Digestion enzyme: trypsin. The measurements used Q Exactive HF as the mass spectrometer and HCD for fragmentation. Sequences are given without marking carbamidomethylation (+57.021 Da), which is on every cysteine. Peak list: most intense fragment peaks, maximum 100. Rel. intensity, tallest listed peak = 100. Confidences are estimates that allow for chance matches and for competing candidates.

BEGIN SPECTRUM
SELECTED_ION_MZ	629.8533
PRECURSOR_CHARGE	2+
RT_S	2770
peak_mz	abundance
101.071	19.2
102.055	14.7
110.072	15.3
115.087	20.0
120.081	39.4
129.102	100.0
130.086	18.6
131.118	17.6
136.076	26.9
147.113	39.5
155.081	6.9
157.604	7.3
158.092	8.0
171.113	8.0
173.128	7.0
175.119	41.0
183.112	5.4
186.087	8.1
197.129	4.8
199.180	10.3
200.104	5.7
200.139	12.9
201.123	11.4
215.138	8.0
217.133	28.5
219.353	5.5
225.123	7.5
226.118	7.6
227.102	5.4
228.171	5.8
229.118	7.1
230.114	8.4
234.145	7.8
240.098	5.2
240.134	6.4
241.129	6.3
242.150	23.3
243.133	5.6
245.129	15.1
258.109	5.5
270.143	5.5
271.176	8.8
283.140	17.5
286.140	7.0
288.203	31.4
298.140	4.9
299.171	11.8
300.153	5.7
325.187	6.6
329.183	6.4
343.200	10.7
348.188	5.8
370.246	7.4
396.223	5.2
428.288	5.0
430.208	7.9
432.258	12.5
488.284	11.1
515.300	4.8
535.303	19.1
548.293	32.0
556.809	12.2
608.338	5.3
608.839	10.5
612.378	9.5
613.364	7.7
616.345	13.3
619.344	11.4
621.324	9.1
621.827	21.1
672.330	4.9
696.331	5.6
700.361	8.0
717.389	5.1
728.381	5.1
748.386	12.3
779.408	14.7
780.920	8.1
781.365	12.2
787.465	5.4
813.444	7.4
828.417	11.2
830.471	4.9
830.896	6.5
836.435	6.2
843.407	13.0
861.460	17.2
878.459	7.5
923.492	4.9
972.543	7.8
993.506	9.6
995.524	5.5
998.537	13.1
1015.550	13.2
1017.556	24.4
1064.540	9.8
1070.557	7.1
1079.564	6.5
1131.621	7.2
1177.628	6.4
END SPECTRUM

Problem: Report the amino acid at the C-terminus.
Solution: Lysine, written K.

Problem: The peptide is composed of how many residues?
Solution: Number of residues: 12.

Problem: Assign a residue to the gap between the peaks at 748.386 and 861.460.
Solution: Taking the difference yields 113.074, in agreement with leucine or isoleucine (L/I), residue mass 113.084.

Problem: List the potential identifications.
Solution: LQGVLEGTLNSK
Confidence in the match: 0.99

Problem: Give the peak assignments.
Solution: 101.07 [Q immonium], 102.06 [E immonium], 129.10 [y1-H2O+], 130.09 [y1-NH3+], 147.11 [y1+], 225.12 [b2-NH3+], 234.15 [y2+], 242.15 [b2+], 271.18 [a3+], 299.17 [b3+], 348.19 [y3+], 619.34 [y6+], 748.39 [y7+], 861.46 [y8+], 1017.56 [y10+]

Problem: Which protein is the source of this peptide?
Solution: Calcium-dependent secretion activator 2 (CADPS2, Q86UW7), residues 1247 to 1258.